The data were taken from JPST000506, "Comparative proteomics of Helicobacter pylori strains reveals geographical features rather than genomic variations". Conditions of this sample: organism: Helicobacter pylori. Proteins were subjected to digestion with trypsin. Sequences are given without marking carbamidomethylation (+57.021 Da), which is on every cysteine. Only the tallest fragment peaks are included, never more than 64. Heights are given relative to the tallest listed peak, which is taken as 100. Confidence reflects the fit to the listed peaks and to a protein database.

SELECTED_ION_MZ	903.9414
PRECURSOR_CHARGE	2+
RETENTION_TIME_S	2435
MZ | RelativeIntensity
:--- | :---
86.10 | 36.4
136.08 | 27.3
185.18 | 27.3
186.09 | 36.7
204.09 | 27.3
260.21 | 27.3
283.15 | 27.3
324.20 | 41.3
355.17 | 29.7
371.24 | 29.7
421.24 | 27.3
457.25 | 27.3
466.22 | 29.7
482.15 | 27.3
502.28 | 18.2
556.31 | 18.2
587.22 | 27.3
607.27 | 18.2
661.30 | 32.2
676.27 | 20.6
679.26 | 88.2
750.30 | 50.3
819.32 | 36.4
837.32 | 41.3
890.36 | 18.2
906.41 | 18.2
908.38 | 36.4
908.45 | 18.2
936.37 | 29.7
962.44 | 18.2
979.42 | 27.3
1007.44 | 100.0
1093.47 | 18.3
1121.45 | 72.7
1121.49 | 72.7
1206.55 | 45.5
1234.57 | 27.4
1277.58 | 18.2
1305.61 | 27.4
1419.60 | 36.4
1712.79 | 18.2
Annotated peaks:
260.21: y2 +LK
502.28: y4 +NQ
679.26: b5
750.30: b6 +A
837.32: b7 +S
936.37: b8 +V
1007.44: b9 +A
1121.49: b10 +N
1234.57: b11 +I
1305.61: b12 +A
1419.60: b13 +N
371.24: y3-NH3
556.31: y5-NH3
819.32: b7-H2O
1093.47: a10
1206.55: a11
186.09: int. AN
136.08: imm Y
Proposed peptide: YERDDASVANIANQLK, 99%
Modified residues: none; Chemical formula: C76H123N23O28; Monoisotopic mass: 1805.8908 Da; Precursor error: -12.5 ppm; Explained intensity: 53%; Observed mass: 1805.868 Da